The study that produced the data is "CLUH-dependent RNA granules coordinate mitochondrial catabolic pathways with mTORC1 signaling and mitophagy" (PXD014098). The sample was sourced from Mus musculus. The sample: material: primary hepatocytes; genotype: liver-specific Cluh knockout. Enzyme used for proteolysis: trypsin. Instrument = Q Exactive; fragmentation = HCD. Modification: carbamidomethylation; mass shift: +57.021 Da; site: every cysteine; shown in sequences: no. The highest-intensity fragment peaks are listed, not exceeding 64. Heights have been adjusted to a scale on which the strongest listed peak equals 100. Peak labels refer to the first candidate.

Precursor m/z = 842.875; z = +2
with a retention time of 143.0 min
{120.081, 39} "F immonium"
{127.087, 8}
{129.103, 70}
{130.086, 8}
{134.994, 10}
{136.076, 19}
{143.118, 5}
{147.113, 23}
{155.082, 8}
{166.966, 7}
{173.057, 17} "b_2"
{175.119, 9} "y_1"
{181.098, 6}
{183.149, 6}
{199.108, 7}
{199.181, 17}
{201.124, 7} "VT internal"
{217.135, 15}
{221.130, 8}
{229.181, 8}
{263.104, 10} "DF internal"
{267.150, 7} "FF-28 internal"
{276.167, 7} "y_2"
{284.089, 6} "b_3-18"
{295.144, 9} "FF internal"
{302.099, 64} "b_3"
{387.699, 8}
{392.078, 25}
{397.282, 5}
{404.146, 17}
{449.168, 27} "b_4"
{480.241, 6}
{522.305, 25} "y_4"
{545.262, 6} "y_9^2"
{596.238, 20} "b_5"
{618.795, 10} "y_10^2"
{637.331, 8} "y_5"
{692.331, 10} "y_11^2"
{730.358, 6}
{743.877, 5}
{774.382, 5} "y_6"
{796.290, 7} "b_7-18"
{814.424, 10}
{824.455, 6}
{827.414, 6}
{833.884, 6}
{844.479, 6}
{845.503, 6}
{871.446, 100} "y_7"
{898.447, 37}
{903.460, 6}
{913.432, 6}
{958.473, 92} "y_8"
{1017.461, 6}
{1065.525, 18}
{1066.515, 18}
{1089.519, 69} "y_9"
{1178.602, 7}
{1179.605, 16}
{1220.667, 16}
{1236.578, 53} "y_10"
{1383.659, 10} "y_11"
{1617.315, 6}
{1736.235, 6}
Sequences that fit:
* N[Deamidated]GEFFMSPHDFVTR (very high)
Mods: deamidation on N1 | Formula: C76H105N19O23S | Explained intensity: 56% | Protein: Electrogenic aspartate/glutamate antiporter SLC25A13, mitochondrial (Slc25a13, Q9QXX4) | Position in protein: 30-43 | Stretches of unproven order: N1-G2, F11-V12